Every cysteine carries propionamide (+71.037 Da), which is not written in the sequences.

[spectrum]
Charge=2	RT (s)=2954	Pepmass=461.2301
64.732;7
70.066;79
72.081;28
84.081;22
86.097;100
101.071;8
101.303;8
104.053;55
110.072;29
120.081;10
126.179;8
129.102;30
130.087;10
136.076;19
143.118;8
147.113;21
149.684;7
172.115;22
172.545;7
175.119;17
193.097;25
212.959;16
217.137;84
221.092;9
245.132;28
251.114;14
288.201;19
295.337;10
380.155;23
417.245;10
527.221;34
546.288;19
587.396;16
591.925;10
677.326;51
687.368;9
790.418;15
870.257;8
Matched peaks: 175.12 (y1), 288.20 (y2), 417.25 (y3), 546.29 (y4), 677.33 (y5), 790.42 (y6), 245.13 (b2), 217.14 (a2), 86.10 (immonium L/I), 104.05 (immonium M)
Top hit: MLMEELR
Match confidence: near certain, 99%
PTMs: none
Precursor mass error: -0.3 ppm
Matched intensity: 45%
Bonds covered: 6 of 6
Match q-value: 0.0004
Measured neutral mass: 920.446 Da
Order not fixed by the main ion series: none

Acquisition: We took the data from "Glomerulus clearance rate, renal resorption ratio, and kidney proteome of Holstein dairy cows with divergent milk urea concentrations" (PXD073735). Sample species: Bos taurus. Experimental condition: strain: German Holstein; material: kidney cortex and medulla; medium: total mixed ration, 15% crude protein. For digestion, trypsin was used. The data come from Q Exactive HF.